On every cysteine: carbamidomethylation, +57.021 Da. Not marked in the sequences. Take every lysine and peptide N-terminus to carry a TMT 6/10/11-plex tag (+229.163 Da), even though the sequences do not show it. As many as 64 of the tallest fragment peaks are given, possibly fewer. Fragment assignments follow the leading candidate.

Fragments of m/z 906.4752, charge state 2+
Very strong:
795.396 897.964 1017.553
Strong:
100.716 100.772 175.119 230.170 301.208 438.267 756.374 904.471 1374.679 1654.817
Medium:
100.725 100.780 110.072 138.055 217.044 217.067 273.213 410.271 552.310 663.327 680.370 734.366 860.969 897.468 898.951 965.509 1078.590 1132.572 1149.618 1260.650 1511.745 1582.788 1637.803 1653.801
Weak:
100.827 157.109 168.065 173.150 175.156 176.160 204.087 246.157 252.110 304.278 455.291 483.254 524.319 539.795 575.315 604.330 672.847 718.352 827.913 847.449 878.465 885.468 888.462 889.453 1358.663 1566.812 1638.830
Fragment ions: 175.119 (y1), 246.157 (y2), 663.327 (y6), 734.366 (y7), 847.449 (y8), 904.471 (y9), 1017.553 (y10), 1132.572 (y11), 1260.650 (y12), 1374.679 (y13), 1511.745 (y14), 756.374 (y14++), 301.208 (b1), 438.267 (b2), 552.310 (b3), 680.370 (b4), 795.396 (b5), 965.509 (b7), 483.254 (b7++), 1078.590 (b8), 539.795 (b8++), 1149.618 (b9), 575.315 (b9++), 1566.812 (b13), 157.109 (y1-H2O), 718.352 (b12-H2O++), 273.213 (a1), 410.271 (a2), 524.319 (a3), 897.468 (precursor-H2O++), 897.964 (precursor-NH3++), 252.110 (int. HN), 110.072 (Imm-H), 230.170 (tag ion)
Rank 1: AHNQDLGLAGSCLAR (0.99)
Calculated mass: 1810.9311 Da
Bond coverage: 11 of 14
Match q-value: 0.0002
Organism: Rattus norvegicus
Residues the ladder does not order: G10-L13

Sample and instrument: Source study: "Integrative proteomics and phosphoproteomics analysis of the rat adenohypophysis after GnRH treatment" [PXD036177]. Sample species: Rattus norvegicus. Recorded for this sample: material: adenohypophysis; multiplexed conditions: negative control and GnRH (gonadorelin) treated. Cleaved with trypsin. Instrument: Q Exactive HF; fragmentation: HCD.